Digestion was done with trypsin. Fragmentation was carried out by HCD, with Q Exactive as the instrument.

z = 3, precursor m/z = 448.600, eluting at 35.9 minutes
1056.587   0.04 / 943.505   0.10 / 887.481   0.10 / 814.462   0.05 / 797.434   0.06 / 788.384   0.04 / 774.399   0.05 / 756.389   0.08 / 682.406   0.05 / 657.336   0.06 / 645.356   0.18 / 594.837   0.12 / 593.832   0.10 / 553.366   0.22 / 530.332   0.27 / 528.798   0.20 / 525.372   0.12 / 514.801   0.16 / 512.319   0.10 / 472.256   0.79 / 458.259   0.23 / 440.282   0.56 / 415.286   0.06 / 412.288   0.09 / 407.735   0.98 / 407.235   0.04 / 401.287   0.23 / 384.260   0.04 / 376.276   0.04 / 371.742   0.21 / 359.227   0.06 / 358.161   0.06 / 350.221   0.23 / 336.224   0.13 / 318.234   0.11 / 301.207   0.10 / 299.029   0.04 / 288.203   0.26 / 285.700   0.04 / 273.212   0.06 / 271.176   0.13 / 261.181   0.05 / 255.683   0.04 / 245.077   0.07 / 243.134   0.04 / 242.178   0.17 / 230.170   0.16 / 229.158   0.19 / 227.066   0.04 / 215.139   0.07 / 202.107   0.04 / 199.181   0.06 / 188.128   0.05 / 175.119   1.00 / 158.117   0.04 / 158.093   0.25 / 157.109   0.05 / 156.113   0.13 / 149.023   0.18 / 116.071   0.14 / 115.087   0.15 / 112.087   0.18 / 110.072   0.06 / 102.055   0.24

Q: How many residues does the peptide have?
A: Residues: 9.

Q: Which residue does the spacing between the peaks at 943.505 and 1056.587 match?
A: A gap of 113.082 fits leucine or isoleucine (L/I), residue mass 113.084.

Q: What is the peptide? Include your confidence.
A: {"[TMT6plex]-ARLEDELLR": 0.99}

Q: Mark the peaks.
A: y_1 175.12, b_5^2+ 407.74, b_6^2+ 472.26, b_2-NH3 440.28, y_4 530.33, y_2 288.20, y_1-NH3 158.09, imm. E 102.06, b_4^2+ 350.22, y_3 401.29, b_3-NH3 553.37, b_7^2+ 528.80, b_2^2+ 229.16, imm. R-NH3 112.09, y_5 645.36, tag ion 230.17, y_2-NH3 271.18, b_1 301.21, b_6 943.51, y_7 887.48, y_4-H2O 512.32, y_6-H2O 756.39, internal ED 245.08, internal LE-CO 215.14, b_5-NH3 797.43, a_1 273.21, internal LED 358.16, y_1-H2O 157.11, b_5 814.46, b_4-NH3 682.41, y_6 774.40, internal LE 243.13, b_7 1056.59, internal ED-H2O 227.07, y_3-NH3 384.26, b_3^2+ 285.70

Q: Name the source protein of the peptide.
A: Synemin (Synm, Q70IV5), residues 249 to 257.